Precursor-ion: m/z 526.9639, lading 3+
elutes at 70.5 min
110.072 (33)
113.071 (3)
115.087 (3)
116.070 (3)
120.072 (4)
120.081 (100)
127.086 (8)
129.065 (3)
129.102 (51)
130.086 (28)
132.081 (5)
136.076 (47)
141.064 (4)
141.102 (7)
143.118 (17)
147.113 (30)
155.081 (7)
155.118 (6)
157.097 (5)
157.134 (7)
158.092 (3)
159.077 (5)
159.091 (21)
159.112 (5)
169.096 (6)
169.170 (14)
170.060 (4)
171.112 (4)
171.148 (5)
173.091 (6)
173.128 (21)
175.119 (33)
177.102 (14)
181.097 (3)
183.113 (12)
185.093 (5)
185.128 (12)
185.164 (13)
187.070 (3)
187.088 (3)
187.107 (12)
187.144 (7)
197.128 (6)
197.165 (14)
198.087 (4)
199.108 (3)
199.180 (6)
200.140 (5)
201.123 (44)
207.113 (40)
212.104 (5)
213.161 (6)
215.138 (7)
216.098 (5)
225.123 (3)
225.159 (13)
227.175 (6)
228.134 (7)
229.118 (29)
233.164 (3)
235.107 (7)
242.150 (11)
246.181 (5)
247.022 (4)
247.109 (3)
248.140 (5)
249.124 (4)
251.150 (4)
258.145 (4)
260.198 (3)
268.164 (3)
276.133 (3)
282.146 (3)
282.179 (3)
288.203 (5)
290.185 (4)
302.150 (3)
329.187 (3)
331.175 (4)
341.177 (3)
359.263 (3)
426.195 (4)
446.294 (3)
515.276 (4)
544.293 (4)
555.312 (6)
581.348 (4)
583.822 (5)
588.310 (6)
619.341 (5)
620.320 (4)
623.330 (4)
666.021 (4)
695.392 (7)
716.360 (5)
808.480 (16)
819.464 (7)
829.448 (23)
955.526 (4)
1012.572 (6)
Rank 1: VEIAGPGFINVH(cam)LR (confidence 0.75)
Precursor neutral mass: 1577.870 Da
Peak labels: immonium F at 120.081, a2 at 201.123, y1 at 175.119, immonium H at 110.072, b2 at 229.118, y6 at 808.480, int. IAG at 242.150, y5 at 695.392, y9++ at 555.312, y8 at 1012.572, y11++ at 619.341, y2 at 288.203, y10++ at 583.822, int. GPG at 212.104, y4 at 581.348, int. PGF at 302.150, y1-NH3 at 158.092

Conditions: The sample originates from Homo sapiens. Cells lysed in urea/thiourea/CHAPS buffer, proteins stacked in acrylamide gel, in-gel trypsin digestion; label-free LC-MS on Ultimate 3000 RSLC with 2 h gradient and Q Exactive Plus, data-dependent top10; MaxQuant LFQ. Conditions of this sample: strain: RT-112; material: cultured cells; genotype: HDAC5 overexpression (lentiviral); health: urothelial carcinoma; medium: DMEM GlutaMAX with 10% fetal calf serum. Digestion enzyme: trypsin. The fragments were produced by HCD.